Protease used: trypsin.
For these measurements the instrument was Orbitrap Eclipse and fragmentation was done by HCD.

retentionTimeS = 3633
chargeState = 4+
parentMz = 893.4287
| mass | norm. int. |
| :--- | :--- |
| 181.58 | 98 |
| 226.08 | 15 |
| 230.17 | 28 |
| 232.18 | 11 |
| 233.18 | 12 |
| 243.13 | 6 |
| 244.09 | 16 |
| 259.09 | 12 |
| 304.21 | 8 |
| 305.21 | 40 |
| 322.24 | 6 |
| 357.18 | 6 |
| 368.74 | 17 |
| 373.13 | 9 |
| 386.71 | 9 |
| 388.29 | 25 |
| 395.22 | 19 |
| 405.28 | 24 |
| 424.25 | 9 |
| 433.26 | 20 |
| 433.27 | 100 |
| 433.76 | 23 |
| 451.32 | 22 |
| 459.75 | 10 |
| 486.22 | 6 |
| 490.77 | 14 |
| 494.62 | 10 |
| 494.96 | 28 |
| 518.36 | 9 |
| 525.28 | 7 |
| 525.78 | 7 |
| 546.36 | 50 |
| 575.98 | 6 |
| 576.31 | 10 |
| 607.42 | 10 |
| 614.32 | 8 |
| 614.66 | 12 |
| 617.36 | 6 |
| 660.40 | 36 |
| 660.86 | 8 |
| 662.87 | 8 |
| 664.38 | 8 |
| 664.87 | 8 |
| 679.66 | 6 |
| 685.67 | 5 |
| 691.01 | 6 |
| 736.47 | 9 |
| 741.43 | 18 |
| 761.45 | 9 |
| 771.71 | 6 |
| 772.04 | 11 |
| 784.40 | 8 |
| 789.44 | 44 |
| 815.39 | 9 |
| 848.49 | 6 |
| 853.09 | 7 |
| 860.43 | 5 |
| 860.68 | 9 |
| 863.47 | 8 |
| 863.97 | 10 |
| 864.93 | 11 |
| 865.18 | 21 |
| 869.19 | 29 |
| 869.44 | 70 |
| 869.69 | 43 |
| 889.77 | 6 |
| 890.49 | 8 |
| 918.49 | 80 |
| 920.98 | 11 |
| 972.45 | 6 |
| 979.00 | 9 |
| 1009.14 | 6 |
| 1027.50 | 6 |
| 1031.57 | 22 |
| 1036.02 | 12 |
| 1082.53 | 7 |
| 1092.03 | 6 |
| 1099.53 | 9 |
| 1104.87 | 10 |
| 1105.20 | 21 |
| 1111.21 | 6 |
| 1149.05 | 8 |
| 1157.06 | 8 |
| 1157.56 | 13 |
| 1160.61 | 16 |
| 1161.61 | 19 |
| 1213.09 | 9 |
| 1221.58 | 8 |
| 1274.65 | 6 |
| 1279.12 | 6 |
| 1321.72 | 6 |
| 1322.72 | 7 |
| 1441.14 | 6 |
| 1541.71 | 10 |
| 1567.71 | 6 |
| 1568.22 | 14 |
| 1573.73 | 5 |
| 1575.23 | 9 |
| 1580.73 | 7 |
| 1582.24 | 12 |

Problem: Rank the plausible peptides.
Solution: (+304.21)-QINEELENENDDEDK(+304.21)S(+79.97)DEERK(+304.21)
Probability correct: 99%
Other possibilities: none in contention

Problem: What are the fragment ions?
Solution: y(1) at 451.32, y(2) at 607.42, y(2)++ at 304.21, y(3) at 736.47, y(3)++ at 368.74, y(4)++ at 433.26, y(5)++ at 490.77, b(1) at 433.27, b(2) at 546.36, b(3) at 660.40, b(4) at 789.44, b(5) at 918.49, b(6) at 1031.57, b(7) at 1160.61, b(8) at 1274.65, y(4)-NH3 at 848.49, y(4)-H2O++ at 424.25, y(6)-H3PO4++ at 525.28, y(7)-H3PO4++ at 741.43, y(9)-H3PO4++ at 863.47, y(10)-H3PO4++ at 920.98, y(14)-H3PO4++ at 1157.06, y(15)-H3PO4++ at 1221.58, a(1) at 405.28, a(2) at 518.36, a(4) at 761.45, a(5) at 890.49, int. INE at 357.18, int. NEE at 373.13, int. INEE at 486.22, cleaved tag at 305.21, y(6)-H3PO4++ 13C at 525.78, y(9)-H3PO4++ 13C at 863.97, y(14)-H3PO4++ 13C at 1157.56, b(7) 13C at 1161.61

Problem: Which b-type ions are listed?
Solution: b1, b2, b3, b4, b5, b6, b7 and b8.